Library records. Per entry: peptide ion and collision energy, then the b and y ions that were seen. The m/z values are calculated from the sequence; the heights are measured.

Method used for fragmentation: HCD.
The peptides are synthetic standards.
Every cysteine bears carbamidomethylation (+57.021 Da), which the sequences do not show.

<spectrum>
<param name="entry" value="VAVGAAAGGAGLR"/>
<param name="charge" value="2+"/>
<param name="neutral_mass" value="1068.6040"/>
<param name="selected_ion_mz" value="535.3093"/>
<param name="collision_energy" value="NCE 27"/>
<ms2>
  <Peak mass="171.113" intensity="838" label="b2"/>
  <Peak mass="175.119" intensity="41" label="y1"/>
  <Peak mass="270.181" intensity="253" label="b3"/>
  <Peak mass="288.203" intensity="13" label="y2"/>
  <Peak mass="301.174" intensity="10" label="y7^2+"/>
  <Peak mass="327.203" intensity="128" label="b4"/>
  <Peak mass="336.693" intensity="26" label="y8^2+"/>
  <Peak mass="345.224" intensity="74" label="y3"/>
  <Peak mass="372.212" intensity="62" label="y9^2+"/>
  <Peak mass="398.240" intensity="185" label="b5"/>
  <Peak mass="400.722" intensity="47" label="y10^2+"/>
  <Peak mass="416.262" intensity="40" label="y4"/>
  <Peak mass="450.257" intensity="689" label="y11^2+"/>
  <Peak mass="469.277" intensity="171" label="b6"/>
  <Peak mass="473.283" intensity="173" label="y5"/>
  <Peak mass="485.775" intensity="83" label="y12^2+"/>
  <Peak mass="530.305" intensity="871" label="y6"/>
  <Peak mass="540.314" intensity="111" label="b7"/>
  <Peak mass="597.336" intensity="23" label="b8"/>
  <Peak mass="601.342" intensity="767" label="y7"/>
  <Peak mass="654.357" intensity="10" label="b9"/>
  <Peak mass="672.379" intensity="705" label="y8"/>
  <Peak mass="725.394" intensity="13" label="b10"/>
  <Peak mass="743.416" intensity="239" label="y9"/>
  <Peak mass="782.416" intensity="7" label="b11"/>
  <Peak mass="800.437" intensity="999" label="y10"/>
  <Peak mass="895.500" intensity="3" label="b12"/>
  <Peak mass="899.506" intensity="273" label="y11"/>
  <Peak mass="970.543" intensity="45" label="y12"/>
</ms2>
</spectrum>

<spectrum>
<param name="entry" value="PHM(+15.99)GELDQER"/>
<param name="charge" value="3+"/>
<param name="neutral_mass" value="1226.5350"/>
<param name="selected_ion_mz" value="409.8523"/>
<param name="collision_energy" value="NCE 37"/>
<ms2>
  <Peak mass="175.119" intensity="828" label="y1"/>
  <Peak mass="235.119" intensity="999" label="b2"/>
  <Peak mass="284.613" intensity="177" label="b5^2+"/>
  <Peak mass="304.162" intensity="233" label="y2"/>
  <Peak mass="432.220" intensity="867" label="y3"/>
  <Peak mass="439.176" intensity="239" label="b4"/>
  <Peak mass="547.247" intensity="971" label="y4"/>
  <Peak mass="568.218" intensity="442" label="b5"/>
  <Peak mass="660.331" intensity="228" label="y5"/>
</ms2>
</spectrum>

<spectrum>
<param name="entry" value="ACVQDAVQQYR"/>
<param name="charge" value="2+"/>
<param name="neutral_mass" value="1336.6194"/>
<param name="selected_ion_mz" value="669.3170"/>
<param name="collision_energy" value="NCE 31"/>
<ms2>
  <Peak mass="175.119" intensity="493" label="y1"/>
  <Peak mass="232.075" intensity="999" label="b2"/>
  <Peak mass="331.143" intensity="180" label="b3"/>
  <Peak mass="338.182" intensity="147" label="y2"/>
  <Peak mass="466.241" intensity="214" label="y3"/>
  <Peak mass="574.229" intensity="98" label="b5"/>
  <Peak mass="594.299" intensity="479" label="y4"/>
  <Peak mass="693.368" intensity="318" label="y5"/>
  <Peak mass="764.405" intensity="452" label="y6"/>
  <Peak mass="879.432" intensity="699" label="y7"/>
  <Peak mass="1007.490" intensity="737" label="y8"/>
  <Peak mass="1106.559" intensity="371" label="y9"/>
</ms2>
</spectrum>

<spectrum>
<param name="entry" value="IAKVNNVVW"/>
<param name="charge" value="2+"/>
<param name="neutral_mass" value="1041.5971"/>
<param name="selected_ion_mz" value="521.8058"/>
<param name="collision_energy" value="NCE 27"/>
<ms2>
  <Peak mass="185.128" intensity="48" label="b2"/>
  <Peak mass="205.097" intensity="999" label="y1"/>
  <Peak mass="304.166" intensity="413" label="y2"/>
  <Peak mass="313.223" intensity="25" label="b3"/>
  <Peak mass="320.692" intensity="103" label="b6^2+"/>
  <Peak mass="370.227" intensity="331" label="b7^2+"/>
  <Peak mass="403.234" intensity="7" label="y3"/>
  <Peak mass="412.292" intensity="73" label="b4"/>
  <Peak mass="419.761" intensity="30" label="b8^2+"/>
  <Peak mass="526.335" intensity="39" label="b5"/>
  <Peak mass="640.378" intensity="377" label="b6"/>
  <Peak mass="739.446" intensity="787" label="b7"/>
  <Peak mass="838.515" intensity="710" label="b8"/>
  <Peak mass="858.483" intensity="80" label="y7"/>
  <Peak mass="929.520" intensity="48" label="y8"/>
</ms2>
</spectrum>

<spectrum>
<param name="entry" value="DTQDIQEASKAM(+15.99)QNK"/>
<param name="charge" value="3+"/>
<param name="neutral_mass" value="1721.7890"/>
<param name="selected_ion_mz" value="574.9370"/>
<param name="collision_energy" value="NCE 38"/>
<ms2>
  <Peak mass="131.081" intensity="30" label="y2^2+"/>
  <Peak mass="147.113" intensity="517" label="y1"/>
  <Peak mass="217.082" intensity="786" label="b2"/>
  <Peak mass="261.156" intensity="603" label="y2"/>
  <Peak mass="345.140" intensity="168" label="b3"/>
  <Peak mass="368.195" intensity="89" label="y6^2+"/>
  <Peak mass="389.214" intensity="327" label="y3"/>
  <Peak mass="411.711" intensity="260" label="y7^2+"/>
  <Peak mass="447.229" intensity="425" label="y8^2+"/>
  <Peak mass="460.167" intensity="305" label="b4"/>
  <Peak mass="511.750" intensity="304" label="y9^2+"/>
  <Peak mass="536.250" intensity="461" label="y4"/>
  <Peak mass="558.762" intensity="131" label="b10^2+"/>
  <Peak mass="575.780" intensity="421" label="y10^2+"/>
  <Peak mass="607.287" intensity="999" label="y5"/>
  <Peak mass="632.322" intensity="292" label="y11^2+"/>
  <Peak mass="689.835" intensity="479" label="y12^2+"/>
  <Peak mass="735.382" intensity="416" label="y6"/>
  <Peak mass="753.865" intensity="114" label="y13^2+"/>
  <Peak mass="804.388" intensity="97" label="y14^2+"/>
  <Peak mass="822.414" intensity="720" label="y7"/>
  <Peak mass="893.451" intensity="775" label="y8"/>
  <Peak mass="1022.494" intensity="743" label="y9"/>
  <Peak mass="1116.517" intensity="89" label="b10"/>
  <Peak mass="1150.552" intensity="168" label="y10"/>
</ms2>
</spectrum>

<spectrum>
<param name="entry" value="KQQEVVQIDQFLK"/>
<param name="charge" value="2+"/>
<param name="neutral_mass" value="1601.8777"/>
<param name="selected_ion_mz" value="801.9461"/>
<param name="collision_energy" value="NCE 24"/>
<ms2>
  <Peak mass="147.113" intensity="443" label="y1"/>
  <Peak mass="257.161" intensity="334" label="b2"/>
  <Peak mass="260.197" intensity="478" label="y2"/>
  <Peak mass="385.219" intensity="272" label="b3"/>
  <Peak mass="407.265" intensity="281" label="y3"/>
  <Peak mass="420.732" intensity="54" label="b7^2+"/>
  <Peak mass="477.274" intensity="55" label="b8^2+"/>
  <Peak mass="514.262" intensity="296" label="b4"/>
  <Peak mass="534.788" intensity="63" label="b9^2+"/>
  <Peak mass="535.324" intensity="961" label="y4"/>
  <Peak mass="598.817" intensity="198" label="b10^2+"/>
  <Peak mass="613.330" intensity="692" label="b5"/>
  <Peak mass="650.351" intensity="677" label="y5"/>
  <Peak mass="672.351" intensity="430" label="b11^2+"/>
  <Peak mass="673.869" intensity="82" label="y11^2+"/>
  <Peak mass="712.399" intensity="699" label="b6"/>
  <Peak mass="728.893" intensity="988" label="b12^2+"/>
  <Peak mass="737.899" intensity="752" label="y12^2+"/>
  <Peak mass="763.435" intensity="506" label="y6"/>
  <Peak mass="840.457" intensity="324" label="b7"/>
  <Peak mass="891.493" intensity="872" label="y7"/>
  <Peak mass="953.541" intensity="283" label="b8"/>
  <Peak mass="990.562" intensity="999" label="y8"/>
  <Peak mass="1068.568" intensity="678" label="b9"/>
  <Peak mass="1089.630" intensity="460" label="y9"/>
  <Peak mass="1196.627" intensity="200" label="b10"/>
  <Peak mass="1218.673" intensity="416" label="y10"/>
  <Peak mass="1343.695" intensity="258" label="b11"/>
  <Peak mass="1346.731" intensity="785" label="y11"/>
  <Peak mass="1456.779" intensity="265" label="b12"/>
  <Peak mass="1474.790" intensity="260" label="y12"/>
</ms2>
</spectrum>

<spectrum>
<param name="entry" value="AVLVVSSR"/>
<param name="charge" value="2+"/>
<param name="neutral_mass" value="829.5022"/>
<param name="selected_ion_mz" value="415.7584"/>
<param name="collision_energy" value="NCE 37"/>
<ms2>
  <Peak mass="171.113" intensity="590" label="b2"/>
  <Peak mass="175.119" intensity="358" label="y1"/>
  <Peak mass="262.151" intensity="65" label="y2"/>
  <Peak mass="284.197" intensity="167" label="b3"/>
  <Peak mass="349.183" intensity="281" label="y3"/>
  <Peak mass="448.251" intensity="999" label="y4"/>
  <Peak mass="547.320" intensity="686" label="y5"/>
  <Peak mass="660.404" intensity="702" label="y6"/>
</ms2>
</spectrum>

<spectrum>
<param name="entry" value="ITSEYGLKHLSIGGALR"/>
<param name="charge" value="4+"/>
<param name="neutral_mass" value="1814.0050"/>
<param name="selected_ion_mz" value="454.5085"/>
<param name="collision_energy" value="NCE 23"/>
<ms2>
  <Peak mass="175.119" intensity="12" label="y1"/>
  <Peak mass="180.124" intensity="3" label="y3^2+"/>
  <Peak mass="208.634" intensity="9" label="y4^2+"/>
  <Peak mass="215.139" intensity="110" label="b2"/>
  <Peak mass="237.145" intensity="27" label="y5^2+"/>
  <Peak mass="288.203" intensity="19" label="y2"/>
  <Peak mass="293.687" intensity="38" label="y6^2+"/>
  <Peak mass="337.203" intensity="4" label="y7^2+"/>
  <Peak mass="343.850" intensity="1" label="b9^3+"/>
  <Peak mass="359.240" intensity="20" label="y3"/>
  <Peak mass="381.545" intensity="3" label="b10^3+"/>
  <Peak mass="393.745" intensity="15" label="y8^2+"/>
  <Peak mass="407.919" intensity="1" label="y12^3+"/>
  <Peak mass="410.556" intensity="44" label="b11^3+"/>
  <Peak mass="416.262" intensity="71" label="y4"/>
  <Peak mass="431.214" intensity="7" label="b4"/>
  <Peak mass="448.250" intensity="12" label="b12^3+"/>
  <Peak mass="462.273" intensity="81" label="y13^3+"/>
  <Peak mass="462.275" intensity="81" label="y9^2+"/>
  <Peak mass="467.258" intensity="5" label="b13^3+"/>
  <Peak mass="473.283" intensity="365" label="y5"/>
  <Peak mass="505.288" intensity="23" label="y14^3+"/>
  <Peak mass="515.272" intensity="51" label="b9^2+"/>
  <Peak mass="526.322" intensity="16" label="y10^2+"/>
  <Peak mass="534.298" intensity="498" label="y15^3+"/>
  <Peak mass="547.638" intensity="12" label="b16^3+"/>
  <Peak mass="567.981" intensity="999" label="y16^3+"/>
  <Peak mass="571.814" intensity="15" label="b10^2+"/>
  <Peak mass="582.864" intensity="8" label="y11^2+"/>
  <Peak mass="586.367" intensity="91" label="y6"/>
  <Peak mass="594.277" intensity="2" label="b5"/>
  <Peak mass="611.375" intensity="65" label="y12^2+"/>
  <Peak mass="615.330" intensity="91" label="b11^2+"/>
  <Peak mass="651.298" intensity="6" label="b6"/>
  <Peak mass="671.872" intensity="5" label="b12^2+"/>
  <Peak mass="673.399" intensity="77" label="y7"/>
  <Peak mass="692.907" intensity="94" label="y13^2+"/>
  <Peak mass="700.383" intensity="1" label="b13^2+"/>
  <Peak mass="757.428" intensity="53" label="y14^2+"/>
  <Peak mass="764.412" intensity="4" label="b15^2+"/>
  <Peak mass="786.483" intensity="11" label="y8"/>
  <Peak mass="800.944" intensity="9" label="y15^2+"/>
  <Peak mass="923.542" intensity="6" label="y9"/>
  <Peak mass="1029.536" intensity="1" label="b9"/>
</ms2>
</spectrum>

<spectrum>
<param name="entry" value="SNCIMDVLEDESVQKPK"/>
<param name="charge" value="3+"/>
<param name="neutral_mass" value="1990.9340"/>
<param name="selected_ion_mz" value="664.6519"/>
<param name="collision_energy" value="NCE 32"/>
<ms2>
  <Peak mass="147.113" intensity="215" label="y1"/>
  <Peak mass="202.082" intensity="935" label="b2"/>
  <Peak mass="244.166" intensity="999" label="y2"/>
  <Peak mass="343.713" intensity="36" label="y6^2+"/>
  <Peak mass="362.113" intensity="651" label="b3"/>
  <Peak mass="372.261" intensity="451" label="y3"/>
  <Peak mass="408.235" intensity="40" label="y7^2+"/>
  <Peak mass="465.748" intensity="65" label="y8^2+"/>
  <Peak mass="475.197" intensity="93" label="b4"/>
  <Peak mass="500.319" intensity="297" label="y4"/>
  <Peak mass="530.269" intensity="136" label="y9^2+"/>
  <Peak mass="586.812" intensity="341" label="y10^2+"/>
  <Peak mass="599.388" intensity="158" label="y5"/>
  <Peak mass="636.346" intensity="279" label="y11^2+"/>
  <Peak mass="686.420" intensity="385" label="y6"/>
  <Peak mass="693.859" intensity="405" label="y12^2+"/>
  <Peak mass="721.264" intensity="60" label="b6"/>
  <Peak mass="759.379" intensity="970" label="y13^2+"/>
  <Peak mass="815.462" intensity="319" label="y7"/>
  <Peak mass="815.921" intensity="295" label="y14^2+"/>
  <Peak mass="820.333" intensity="41" label="b7"/>
  <Peak mass="895.937" intensity="228" label="y15^2+"/>
  <Peak mass="930.489" intensity="603" label="y8"/>
  <Peak mass="952.958" intensity="13" label="y16^2+"/>
  <Peak mass="1059.532" intensity="714" label="y9"/>
  <Peak mass="1172.616" intensity="505" label="y10"/>
  <Peak mass="1271.684" intensity="98" label="y11"/>
  <Peak mass="1386.711" intensity="159" label="y12"/>
  <Peak mass="1517.752" intensity="91" label="y13"/>
</ms2>
</spectrum>

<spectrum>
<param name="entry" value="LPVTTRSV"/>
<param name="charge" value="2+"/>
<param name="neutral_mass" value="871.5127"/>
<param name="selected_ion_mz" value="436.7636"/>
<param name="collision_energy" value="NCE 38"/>
<ms2>
  <Peak mass="118.086" intensity="30" label="y1"/>
  <Peak mass="205.118" intensity="23" label="y2"/>
  <Peak mass="211.144" intensity="112" label="b2"/>
  <Peak mass="310.213" intensity="14" label="b3"/>
  <Peak mass="361.219" intensity="37" label="y3"/>
  <Peak mass="380.222" intensity="56" label="y7^2+"/>
  <Peak mass="462.267" intensity="130" label="y4"/>
  <Peak mass="563.315" intensity="999" label="y5"/>
  <Peak mass="662.383" intensity="639" label="y6"/>
  <Peak mass="759.436" intensity="354" label="y7"/>
</ms2>
</spectrum>

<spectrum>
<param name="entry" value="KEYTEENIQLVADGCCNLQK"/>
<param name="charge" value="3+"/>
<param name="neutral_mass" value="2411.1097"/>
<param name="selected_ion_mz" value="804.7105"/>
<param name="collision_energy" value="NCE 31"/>
<ms2>
  <Peak mass="147.113" intensity="373" label="y1"/>
  <Peak mass="258.145" intensity="155" label="b2"/>
  <Peak mass="388.255" intensity="113" label="y3"/>
  <Peak mass="504.238" intensity="313" label="b8^2+"/>
  <Peak mass="624.809" intensity="152" label="b10^2+"/>
  <Peak mass="651.298" intensity="105" label="b5"/>
  <Peak mass="662.329" intensity="276" label="y5"/>
  <Peak mass="780.341" intensity="109" label="b6"/>
  <Peak mass="795.886" intensity="129" label="b14^2+"/>
  <Peak mass="879.381" intensity="476" label="y7"/>
  <Peak mass="894.384" intensity="645" label="b7"/>
  <Peak mass="994.408" intensity="713" label="y8"/>
  <Peak mass="1007.468" intensity="392" label="b8"/>
  <Peak mass="1065.445" intensity="999" label="y9"/>
  <Peak mass="1135.527" intensity="570" label="b9"/>
  <Peak mass="1164.514" intensity="397" label="y10"/>
  <Peak mass="1248.611" intensity="358" label="b10"/>
</ms2>
</spectrum>

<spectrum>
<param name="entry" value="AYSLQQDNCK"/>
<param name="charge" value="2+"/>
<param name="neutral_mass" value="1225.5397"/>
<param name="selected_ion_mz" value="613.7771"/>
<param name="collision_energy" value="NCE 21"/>
<ms2>
  <Peak mass="147.113" intensity="55" label="y1"/>
  <Peak mass="235.108" intensity="451" label="b2"/>
  <Peak mass="307.143" intensity="94" label="y2"/>
  <Peak mass="322.140" intensity="295" label="b3"/>
  <Peak mass="396.669" intensity="98" label="y6^2+"/>
  <Peak mass="421.186" intensity="117" label="y3"/>
  <Peak mass="435.224" intensity="105" label="b4"/>
  <Peak mass="453.211" intensity="73" label="y7^2+"/>
  <Peak mass="496.727" intensity="581" label="y8^2+"/>
  <Peak mass="536.213" intensity="236" label="y4"/>
  <Peak mass="563.282" intensity="140" label="b5"/>
  <Peak mass="578.259" intensity="193" label="y9^2+"/>
  <Peak mass="664.272" intensity="493" label="y5"/>
  <Peak mass="691.341" intensity="79" label="b6"/>
  <Peak mass="792.331" intensity="666" label="y6"/>
  <Peak mass="806.368" intensity="56" label="b7"/>
  <Peak mass="905.415" intensity="285" label="y7"/>
  <Peak mass="920.411" intensity="33" label="b8"/>
  <Peak mass="992.447" intensity="999" label="y8"/>
  <Peak mass="1080.442" intensity="44" label="b9"/>
</ms2>
</spectrum>

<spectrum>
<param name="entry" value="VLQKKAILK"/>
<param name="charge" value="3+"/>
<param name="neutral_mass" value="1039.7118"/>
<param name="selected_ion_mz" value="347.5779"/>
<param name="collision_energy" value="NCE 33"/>
<ms2>
  <Peak mass="147.113" intensity="999" label="y1"/>
  <Peak mass="213.160" intensity="77" label="b2"/>
  <Peak mass="260.197" intensity="515" label="y2"/>
  <Peak mass="341.218" intensity="63" label="b3"/>
  <Peak mass="350.758" intensity="31" label="y6^2+"/>
  <Peak mass="373.281" intensity="143" label="y3"/>
  <Peak mass="414.787" intensity="69" label="y7^2+"/>
  <Peak mass="444.318" intensity="244" label="y4"/>
  <Peak mass="471.329" intensity="193" label="y8^2+"/>
  <Peak mass="572.413" intensity="303" label="y5"/>
  <Peak mass="668.445" intensity="27" label="b6"/>
  <Peak mass="700.508" intensity="423" label="y6"/>
  <Peak mass="828.567" intensity="44" label="y7"/>
</ms2>
</spectrum>

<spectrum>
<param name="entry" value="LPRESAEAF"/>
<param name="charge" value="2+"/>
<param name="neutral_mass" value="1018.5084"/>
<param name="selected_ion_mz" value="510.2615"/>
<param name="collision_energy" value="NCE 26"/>
<ms2>
  <Peak mass="166.086" intensity="874" label="y1"/>
  <Peak mass="211.144" intensity="8" label="b2"/>
  <Peak mass="237.123" intensity="459" label="y2"/>
  <Peak mass="327.682" intensity="20" label="b6^2+"/>
  <Peak mass="366.166" intensity="21" label="y3"/>
  <Peak mass="367.245" intensity="14" label="b3"/>
  <Peak mass="392.203" intensity="200" label="b7^2+"/>
  <Peak mass="427.722" intensity="275" label="b8^2+"/>
  <Peak mass="453.719" intensity="33" label="y8^2+"/>
  <Peak mass="496.288" intensity="11" label="b4"/>
  <Peak mass="583.320" intensity="32" label="b5"/>
  <Peak mass="654.357" intensity="173" label="b6"/>
  <Peak mass="783.400" intensity="993" label="b7"/>
  <Peak mass="809.379" intensity="27" label="y7"/>
  <Peak mass="854.437" intensity="999" label="b8"/>
  <Peak mass="906.432" intensity="102" label="y8"/>
</ms2>
</spectrum>